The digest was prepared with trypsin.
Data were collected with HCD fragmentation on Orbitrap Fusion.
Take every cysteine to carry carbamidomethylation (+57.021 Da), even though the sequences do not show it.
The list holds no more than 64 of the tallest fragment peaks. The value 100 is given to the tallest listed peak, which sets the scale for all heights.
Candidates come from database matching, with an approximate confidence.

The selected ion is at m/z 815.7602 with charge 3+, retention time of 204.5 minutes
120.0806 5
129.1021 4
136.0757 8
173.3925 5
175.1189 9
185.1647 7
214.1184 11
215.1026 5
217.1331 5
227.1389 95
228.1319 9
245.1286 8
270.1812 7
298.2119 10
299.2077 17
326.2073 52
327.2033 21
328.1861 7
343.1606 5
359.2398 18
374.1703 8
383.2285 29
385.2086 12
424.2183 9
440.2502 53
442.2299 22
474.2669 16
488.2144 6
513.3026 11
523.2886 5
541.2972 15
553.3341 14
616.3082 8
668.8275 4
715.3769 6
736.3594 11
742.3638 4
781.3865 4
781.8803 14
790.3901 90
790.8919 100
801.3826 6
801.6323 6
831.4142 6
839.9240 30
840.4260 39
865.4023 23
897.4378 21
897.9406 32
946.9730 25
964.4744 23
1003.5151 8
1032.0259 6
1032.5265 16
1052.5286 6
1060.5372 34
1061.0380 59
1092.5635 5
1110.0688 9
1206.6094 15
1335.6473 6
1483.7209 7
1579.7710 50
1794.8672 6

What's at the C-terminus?
R, arginine.

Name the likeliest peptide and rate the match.
1. [Acetyl]-AIVGGLVDVPFENKVEFDDLAR (prob. 99%)

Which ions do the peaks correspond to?
  120.0806 imm(F)
  175.1189 y1
  214.1184 internal-VGG
  215.1026 internal-VD
  217.1331 internal-PF-CO
  227.1389 b2
  228.1319 internal-GGL
  245.1286 internal-PF
  270.1812 internal-IVG
  298.2119 a3
  326.2073 b3
  327.2033 internal-IVGG
  328.1861 internal-LVD
  359.2398 y3
  374.1703 internal-PFE
  383.2285 b4
  385.2086 internal-GLVD
  440.2502 b5
  474.2669 y4
  488.2144 internal-PFEN
  553.3341 b6
  616.3082 internal-PFENK
  715.3769 internal-PFENKV
  736.3594 y6
  781.3865 y13-H2O 2+
  781.8803 y13-NH3 2+
  790.3901 y13 2+
  790.8919 y13 2+ M+1
  831.4142 y14-NH3 2+
  839.9240 y14 2+
  840.4260 y14 2+ M+1
  865.4023 y7
  897.4378 y15 2+
  897.9406 y15 2+ M+1
  946.9730 y16 2+
  964.4744 y8
  1003.5151 y17 2+
  1032.0259 y18 2+
  1060.5372 y19 2+
  1061.0380 y19 2+ M+1
  1092.5635 y9
  1110.0688 y20 2+
  1206.6094 y10
  1335.6473 y11
  1579.7710 y13

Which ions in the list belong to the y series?
y1, y3, y4, y6, y7, y8, y9, y10, y11, y13, y14, y15, y16, y17, y18, y19 and y20.

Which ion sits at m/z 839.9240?
m/z 839.9240 is assigned as y14 2+, that is, the last 14 residues (VPFENKVEFDDLAR), charge 2+.

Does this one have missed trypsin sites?
Total missed: 1 (after K14).

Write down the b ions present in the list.
b2, b3, b4, b5 and b6.